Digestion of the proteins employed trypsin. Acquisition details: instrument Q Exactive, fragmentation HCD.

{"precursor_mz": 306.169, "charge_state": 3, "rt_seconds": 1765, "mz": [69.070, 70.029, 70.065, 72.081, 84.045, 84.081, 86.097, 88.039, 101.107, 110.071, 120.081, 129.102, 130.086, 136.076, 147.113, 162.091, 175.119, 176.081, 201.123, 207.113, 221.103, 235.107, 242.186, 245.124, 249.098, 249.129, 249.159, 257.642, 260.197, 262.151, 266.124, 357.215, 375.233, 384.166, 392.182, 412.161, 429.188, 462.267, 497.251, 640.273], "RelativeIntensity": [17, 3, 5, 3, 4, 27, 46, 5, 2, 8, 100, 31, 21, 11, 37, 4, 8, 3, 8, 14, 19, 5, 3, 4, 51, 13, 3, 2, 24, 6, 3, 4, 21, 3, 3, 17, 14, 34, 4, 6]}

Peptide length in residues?
Number of residues: 7.

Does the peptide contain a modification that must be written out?
No modification to report.

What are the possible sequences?
1) QHYIDLK (0.98)

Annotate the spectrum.
84.045  Q-NH3 immonium
84.081  K-NH3 immonium
86.097  L/I immonium
88.039  D immonium
101.107  K immonium
110.071  H immonium
129.102  y1-H2O
130.086  y1-NH3
136.076  Y immonium
147.113  y1
242.186  y2-H2O
249.098  b2-NH3
260.197  y2
266.124  b2
357.215  y3-H2O
392.182  int(YID)
412.161  b3-NH3
429.188  b3
640.273  b5-NH3

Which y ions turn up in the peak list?
y1 and y2.